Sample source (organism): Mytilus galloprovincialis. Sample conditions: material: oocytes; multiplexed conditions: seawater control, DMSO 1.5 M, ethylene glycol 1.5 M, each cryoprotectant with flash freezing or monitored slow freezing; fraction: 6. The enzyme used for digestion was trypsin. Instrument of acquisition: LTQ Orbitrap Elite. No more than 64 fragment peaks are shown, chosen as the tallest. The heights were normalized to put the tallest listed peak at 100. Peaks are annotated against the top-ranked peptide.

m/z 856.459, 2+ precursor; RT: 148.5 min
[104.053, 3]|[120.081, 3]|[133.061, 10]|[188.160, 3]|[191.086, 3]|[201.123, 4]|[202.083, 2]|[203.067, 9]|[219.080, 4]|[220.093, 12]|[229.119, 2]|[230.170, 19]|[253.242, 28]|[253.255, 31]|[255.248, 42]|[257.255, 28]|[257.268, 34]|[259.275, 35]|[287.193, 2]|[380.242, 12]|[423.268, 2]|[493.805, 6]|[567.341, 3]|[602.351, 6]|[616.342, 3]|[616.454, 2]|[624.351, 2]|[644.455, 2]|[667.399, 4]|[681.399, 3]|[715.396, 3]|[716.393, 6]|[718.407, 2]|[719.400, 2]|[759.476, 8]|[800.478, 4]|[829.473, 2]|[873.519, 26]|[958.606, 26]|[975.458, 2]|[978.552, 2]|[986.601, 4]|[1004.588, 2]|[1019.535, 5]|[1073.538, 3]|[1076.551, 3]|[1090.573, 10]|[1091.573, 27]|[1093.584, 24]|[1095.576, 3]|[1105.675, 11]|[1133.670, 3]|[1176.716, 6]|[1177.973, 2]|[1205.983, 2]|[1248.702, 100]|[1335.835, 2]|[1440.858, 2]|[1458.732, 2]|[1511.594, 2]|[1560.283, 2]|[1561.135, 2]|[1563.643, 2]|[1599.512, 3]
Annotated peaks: y1 +N = 133.061, y2 +S = 220.093, b1 +(tmt)-G = 287.193, b2 +K(tmt) = 644.455, b3 +D = 759.476, b4 +N = 873.519, b5 +L = 986.601, b5(2+) = 493.805, b6 +F = 1133.670, b6(2+) = 567.341, b7 +D = 1248.702, b8(2+) +L = 681.399, y2-H2O = 202.083, y2-NH3 = 203.067, b7-NH3(2+) = 616.342, a2 = 616.454, a5 = 958.606, a6 = 1105.675, immonium M = 104.053, immonium F = 120.081, cleaved tag = 230.170
Shortlist:
  (tmt)-GK(tmt)DNLFDLMSN (0.99)
Molecular formula: C69[13C]8H124N16[15N]2O23S | Calculated mass: 1710.9017 Da | Explained intensity: 41% | Bonds covered: 10 of 10 | From protein: Vitellogenin (MGAL_10B083961, A0A8B6F3S5) | Protein positions: 1328-1338 | Protein's organism: Mytilus galloprovincialis | Neutral mass: 1710.903 Da | Residues whose order the peaks leave open: none